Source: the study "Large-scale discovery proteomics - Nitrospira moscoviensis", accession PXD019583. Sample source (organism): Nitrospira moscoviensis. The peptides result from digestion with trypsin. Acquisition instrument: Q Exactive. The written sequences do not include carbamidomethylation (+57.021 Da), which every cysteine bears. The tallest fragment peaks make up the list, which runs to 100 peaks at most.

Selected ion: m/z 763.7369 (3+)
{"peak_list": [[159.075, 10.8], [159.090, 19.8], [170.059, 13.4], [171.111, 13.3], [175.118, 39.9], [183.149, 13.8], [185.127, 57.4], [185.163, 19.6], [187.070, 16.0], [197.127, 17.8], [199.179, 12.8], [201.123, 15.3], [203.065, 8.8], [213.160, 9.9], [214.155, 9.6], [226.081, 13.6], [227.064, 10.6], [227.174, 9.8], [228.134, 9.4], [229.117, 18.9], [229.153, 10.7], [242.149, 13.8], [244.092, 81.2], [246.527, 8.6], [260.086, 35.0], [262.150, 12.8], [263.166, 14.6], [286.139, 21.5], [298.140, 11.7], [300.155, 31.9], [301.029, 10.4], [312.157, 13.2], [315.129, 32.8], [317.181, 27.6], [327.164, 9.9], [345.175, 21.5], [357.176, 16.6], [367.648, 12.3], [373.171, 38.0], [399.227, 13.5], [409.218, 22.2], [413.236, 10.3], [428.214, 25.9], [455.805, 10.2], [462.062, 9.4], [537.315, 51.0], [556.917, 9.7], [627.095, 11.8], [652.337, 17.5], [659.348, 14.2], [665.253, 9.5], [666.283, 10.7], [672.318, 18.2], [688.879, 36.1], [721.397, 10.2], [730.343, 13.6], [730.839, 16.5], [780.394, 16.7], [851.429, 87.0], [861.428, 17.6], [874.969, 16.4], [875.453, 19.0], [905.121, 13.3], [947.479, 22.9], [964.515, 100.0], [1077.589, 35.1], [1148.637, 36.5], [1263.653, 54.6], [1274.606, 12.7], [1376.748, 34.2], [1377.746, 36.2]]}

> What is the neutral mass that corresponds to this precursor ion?
With 1.00728 as the proton mass, (m/z − 1.00728) × 3 = 2288.189 Da.

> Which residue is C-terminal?
Arginine, symbol R.

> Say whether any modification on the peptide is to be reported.
No modification to report.

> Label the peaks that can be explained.
ion	m/z
int AD-CO	159.08
int GI	171.11
y1	175.12
b2	185.13
int AD	187.07
int IL-CO	199.18
int IS	201.12
int SD	203.07
int QI-CO	214.16
int IL	227.17
int LD	229.12
int QI	242.15
int DQ	244.09
int SDG	260.09
y2	262.15
int DGI	286.14
b3	300.16
int ADQ	315.13
int DQI	357.18
int ISDG	373.17
y3	409.22
int ILDA	413.24
b4	428.21
y4	537.32
y5	652.34
y12++	688.88
y6	780.39
y7	851.43
y16++	874.97
y8-NH3	947.48
y8	964.52
y9	1077.59
y10	1148.64
y11	1263.65
y12	1376.75
y12 iso1	1377.75

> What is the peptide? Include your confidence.
IADQISDGILDAIIAQDKFSR
Assignment confidence: 99%
Also possible: none

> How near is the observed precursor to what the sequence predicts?
Error -5.4 ppm vs. calculated m/z 763.7410.

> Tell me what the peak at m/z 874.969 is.
The annotation at m/z 874.969 is y16++, which stands for the last 16 residues (SDGILDAIIAQDKFSR), charge 2+.